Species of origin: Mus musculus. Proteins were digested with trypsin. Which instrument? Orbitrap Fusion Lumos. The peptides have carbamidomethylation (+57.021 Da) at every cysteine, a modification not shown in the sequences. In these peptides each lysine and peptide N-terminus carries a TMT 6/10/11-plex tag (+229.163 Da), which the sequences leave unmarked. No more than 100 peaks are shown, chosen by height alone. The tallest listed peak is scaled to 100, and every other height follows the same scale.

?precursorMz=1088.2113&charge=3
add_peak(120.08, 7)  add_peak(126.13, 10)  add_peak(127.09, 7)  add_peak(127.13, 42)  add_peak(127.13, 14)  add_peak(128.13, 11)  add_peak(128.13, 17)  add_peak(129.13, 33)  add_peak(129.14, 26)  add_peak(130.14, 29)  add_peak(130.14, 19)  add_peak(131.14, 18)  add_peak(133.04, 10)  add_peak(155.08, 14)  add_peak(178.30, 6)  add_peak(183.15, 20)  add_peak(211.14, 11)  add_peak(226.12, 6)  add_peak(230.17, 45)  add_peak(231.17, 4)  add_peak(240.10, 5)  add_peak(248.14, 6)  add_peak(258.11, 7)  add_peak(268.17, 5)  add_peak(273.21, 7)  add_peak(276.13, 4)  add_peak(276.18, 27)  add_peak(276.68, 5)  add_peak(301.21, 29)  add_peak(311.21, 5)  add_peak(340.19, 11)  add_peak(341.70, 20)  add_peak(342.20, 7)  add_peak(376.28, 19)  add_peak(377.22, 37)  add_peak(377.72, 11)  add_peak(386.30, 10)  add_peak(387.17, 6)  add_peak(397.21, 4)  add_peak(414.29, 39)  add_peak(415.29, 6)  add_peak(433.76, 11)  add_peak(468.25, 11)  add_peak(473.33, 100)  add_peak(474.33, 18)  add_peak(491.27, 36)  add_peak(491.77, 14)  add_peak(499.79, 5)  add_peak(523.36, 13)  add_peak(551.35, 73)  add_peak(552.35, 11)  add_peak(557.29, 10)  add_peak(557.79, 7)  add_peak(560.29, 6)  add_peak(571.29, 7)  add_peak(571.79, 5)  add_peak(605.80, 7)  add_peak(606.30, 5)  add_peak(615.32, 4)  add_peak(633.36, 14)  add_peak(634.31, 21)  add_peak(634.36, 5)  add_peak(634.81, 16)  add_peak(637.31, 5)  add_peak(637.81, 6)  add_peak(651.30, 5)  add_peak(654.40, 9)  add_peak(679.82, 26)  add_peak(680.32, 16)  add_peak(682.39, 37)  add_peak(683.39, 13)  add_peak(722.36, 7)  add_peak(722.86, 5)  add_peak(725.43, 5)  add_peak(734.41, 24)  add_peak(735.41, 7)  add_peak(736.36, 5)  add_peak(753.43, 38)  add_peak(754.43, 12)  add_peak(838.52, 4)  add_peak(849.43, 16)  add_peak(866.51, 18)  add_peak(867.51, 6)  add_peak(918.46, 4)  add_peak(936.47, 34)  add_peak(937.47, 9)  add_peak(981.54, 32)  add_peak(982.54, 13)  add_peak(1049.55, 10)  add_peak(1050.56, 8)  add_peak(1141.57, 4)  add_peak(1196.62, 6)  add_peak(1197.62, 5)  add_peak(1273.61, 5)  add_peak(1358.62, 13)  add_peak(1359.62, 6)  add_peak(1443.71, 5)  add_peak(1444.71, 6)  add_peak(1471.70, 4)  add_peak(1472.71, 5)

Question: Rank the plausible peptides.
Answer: AIHMALDCCGIAGPLEQFISDTCPK 99%

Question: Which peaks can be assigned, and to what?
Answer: 120.08: imm. F, 126.13: reporter, 127.09: int GP-CO, 127.13: reporter, 127.13: reporter, 128.13: reporter, 128.13: reporter, 129.13: reporter, 129.14: reporter, 130.14: reporter, 130.14: reporter, 131.14: reporter, 133.04: imm. C(cam), 155.08: int GP, 183.15: int PL-CO, 211.14: int PL, 226.12: int AGP, 230.17: whole tag, 231.17: whole tag M+1, 240.10: int EQ-H2O, 248.14: int QF-CO, 258.11: int EQ, 268.17: int GPL, 273.21: a1, 276.13: int QF, 276.18: b3 2+, 276.68: b3 2+ M+1, 301.21: b1, 340.19: int PLE, 341.70: b4 2+, 342.20: b4 2+ M+1, 376.28: y1, 377.22: b5 2+, 377.72: b5 2+ M+1, 386.30: a2, 397.21: int GPLE, 414.29: b2, 415.29: b2 M+1, 433.76: b6 2+, 468.25: int PLEQ, 473.33: y2, 474.33: y2 M+1, 491.27: b7 2+, 491.77: b7 2+ M+1, 523.36: a3, 551.35: b3, 552.35: b3 M+1, 571.29: b8 2+, 571.79: b8 2+ M+1, 615.32: int PLEQF, 633.36: y3, 634.36: y3 M+1, 651.30: b9 2+, 654.40: a4, 679.82: b10 2+, 680.32: b10 2+ M+1, 682.39: b4, 683.39: b4 M+1, 725.43: a5, 734.41: y4, 735.41: y4 M+1, 736.36: b11 2+, 753.43: b5, 754.43: b5 M+1, 838.52: a6, 849.43: y5, 866.51: b6, 867.51: b6 M+1, 918.46: y6-H2O, 936.47: y6, 937.47: y6 M+1, 981.54: b7, 982.54: b7 M+1, 1049.55: y7, 1050.56: y7 M+1, 1141.57: b8, 1196.62: y8, 1197.62: y8 M+1, 1358.62: b10, 1359.62: b10 M+1, 1443.71: a11, 1444.71: a11 M+1, 1471.70: b11, 1472.71: y24-H2O 2+

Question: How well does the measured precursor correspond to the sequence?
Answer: The m/z calculates to 1088.2093, so the error is +1.9 ppm.

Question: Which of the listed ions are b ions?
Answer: b1, b2, b3, b4, b5, b6, b7, b8, b9, b10 and b11.

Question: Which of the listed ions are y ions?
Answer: y1, y2, y3, y4, y5, y6, y7 and y8.